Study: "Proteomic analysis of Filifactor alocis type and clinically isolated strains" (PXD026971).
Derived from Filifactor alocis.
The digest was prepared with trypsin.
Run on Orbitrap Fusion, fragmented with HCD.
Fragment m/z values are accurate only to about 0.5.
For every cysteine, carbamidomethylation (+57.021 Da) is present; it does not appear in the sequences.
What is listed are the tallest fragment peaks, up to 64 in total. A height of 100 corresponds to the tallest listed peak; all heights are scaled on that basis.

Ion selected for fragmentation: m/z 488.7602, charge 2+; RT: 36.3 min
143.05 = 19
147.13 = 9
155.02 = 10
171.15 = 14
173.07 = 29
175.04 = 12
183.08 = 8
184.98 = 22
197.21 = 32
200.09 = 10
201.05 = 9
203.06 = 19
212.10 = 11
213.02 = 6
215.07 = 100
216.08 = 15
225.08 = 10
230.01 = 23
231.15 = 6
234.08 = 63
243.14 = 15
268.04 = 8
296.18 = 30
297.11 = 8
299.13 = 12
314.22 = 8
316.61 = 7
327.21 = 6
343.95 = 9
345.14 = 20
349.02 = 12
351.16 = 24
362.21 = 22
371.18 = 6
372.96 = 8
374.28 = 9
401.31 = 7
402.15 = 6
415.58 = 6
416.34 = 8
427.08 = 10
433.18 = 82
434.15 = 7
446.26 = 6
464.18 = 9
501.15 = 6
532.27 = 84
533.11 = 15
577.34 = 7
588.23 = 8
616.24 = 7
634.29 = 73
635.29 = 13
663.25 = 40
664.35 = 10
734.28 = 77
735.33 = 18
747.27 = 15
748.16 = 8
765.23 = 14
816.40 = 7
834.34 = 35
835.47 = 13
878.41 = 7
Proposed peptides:
#1 EIAMVAQSK, 0.99
Chemical formula: C41H73N11O14S | Mass error: -0.1 ppm | Backbone bonds with an ion: 7 of 8 | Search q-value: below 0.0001 | From protein: Tetratricopeptide repeat protein (HMPREF0389_01253, D6GT16) | Position in protein: 297-305
Peaks accounted for:
y1: 147.13
y2: 234.08
y3: 362.21
y4: 433.18
y5: 532.27
y6: 663.25
y7: 734.28
b2: 243.14
b3: 314.22
y3-NH3: 345.14
b2-H2O: 225.08
b3-H2O: 296.18
b4-H2O: 427.08
a2: 215.07
y4 13C: 434.15
y5 13C: 533.11
y6 13C: 664.35
y7 13C: 735.33